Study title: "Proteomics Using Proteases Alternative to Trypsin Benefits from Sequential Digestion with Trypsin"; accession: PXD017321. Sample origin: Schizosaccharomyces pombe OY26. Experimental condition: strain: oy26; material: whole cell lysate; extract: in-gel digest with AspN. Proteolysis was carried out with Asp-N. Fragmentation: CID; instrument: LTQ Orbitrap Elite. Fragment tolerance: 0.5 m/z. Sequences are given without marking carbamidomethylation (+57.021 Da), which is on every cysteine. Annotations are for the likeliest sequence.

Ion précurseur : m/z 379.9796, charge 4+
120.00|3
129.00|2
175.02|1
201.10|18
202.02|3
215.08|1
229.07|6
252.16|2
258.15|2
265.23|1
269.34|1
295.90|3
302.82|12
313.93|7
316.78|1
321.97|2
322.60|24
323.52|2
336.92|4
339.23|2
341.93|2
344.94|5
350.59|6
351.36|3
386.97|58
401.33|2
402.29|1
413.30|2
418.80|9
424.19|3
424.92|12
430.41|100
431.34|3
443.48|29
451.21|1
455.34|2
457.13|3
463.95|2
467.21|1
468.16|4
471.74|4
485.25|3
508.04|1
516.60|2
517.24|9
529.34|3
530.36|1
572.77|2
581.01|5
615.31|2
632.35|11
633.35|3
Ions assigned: [(322.60, "y5^2"), (386.97, "y6^2"), (443.48, "y7^2"), (517.24, "y8^2"), (581.01, "y9^2"), (430.41, "y10^3"), (229.07, "b2"), (485.25, "b4"), (632.35, "b5"), (201.10, "a2"), (120.00, "imm F"), (633.35, "b5 iso1")]
Suggested sequence: DIKQFLEIARRK - confident
Molecular formula: C68H117N21O18; Intensity explained: 68%; Bond coverage: 6 of 11; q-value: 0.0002; Species: Schizosaccharomyces pombe; Precursor neutral mass: 1515.889 Da; Stretches of unproven order: D1-I2, I8-K12